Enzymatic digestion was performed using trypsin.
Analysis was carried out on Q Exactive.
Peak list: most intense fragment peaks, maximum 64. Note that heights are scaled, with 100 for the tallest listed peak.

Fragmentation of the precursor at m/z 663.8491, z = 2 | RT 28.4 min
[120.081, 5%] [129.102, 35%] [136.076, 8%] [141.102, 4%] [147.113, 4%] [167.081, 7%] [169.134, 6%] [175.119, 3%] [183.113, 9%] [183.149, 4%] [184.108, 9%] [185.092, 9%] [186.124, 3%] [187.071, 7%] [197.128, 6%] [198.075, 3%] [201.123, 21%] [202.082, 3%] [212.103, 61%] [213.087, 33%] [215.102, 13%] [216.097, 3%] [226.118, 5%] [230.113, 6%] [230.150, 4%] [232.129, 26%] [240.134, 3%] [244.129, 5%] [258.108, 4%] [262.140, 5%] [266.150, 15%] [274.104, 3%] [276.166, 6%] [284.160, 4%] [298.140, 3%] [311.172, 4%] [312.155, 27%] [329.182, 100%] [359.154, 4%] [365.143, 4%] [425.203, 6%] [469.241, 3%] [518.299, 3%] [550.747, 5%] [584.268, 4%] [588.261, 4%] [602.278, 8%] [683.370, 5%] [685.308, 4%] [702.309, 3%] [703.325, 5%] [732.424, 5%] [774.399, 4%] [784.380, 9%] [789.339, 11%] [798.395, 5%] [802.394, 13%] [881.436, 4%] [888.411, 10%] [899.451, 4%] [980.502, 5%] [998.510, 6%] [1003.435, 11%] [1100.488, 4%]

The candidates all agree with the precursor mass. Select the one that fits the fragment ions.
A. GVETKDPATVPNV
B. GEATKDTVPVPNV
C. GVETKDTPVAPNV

B, that is, GEATKDTVPVPNV.

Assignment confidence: firm
Peaks accounted for: 169.134: int. VP-CO; 183.113: int. TV-H2O; 184.108: int. PN-CO; 187.071: b2; 197.128: int. VP; 201.123: int. TV; 212.103: int. PN; 215.102: y2-NH3; 230.113: a3; 230.150: int. TK; 232.129: y2; 244.129: int. KD; 258.108: b3; 311.172: y3-H2O; 312.155: y3-NH3; 329.182: y3; 359.154: b4; 469.241: b5-H2O; 584.268: b6-H2O; 602.278: b6; 685.308: b7-H2O; 703.325: b7; 774.399: a8; 784.380: b8-H2O; 802.394: b8; 881.436: b9-H2O; 899.451: b9; 980.502: b10-H2O; 998.510: b10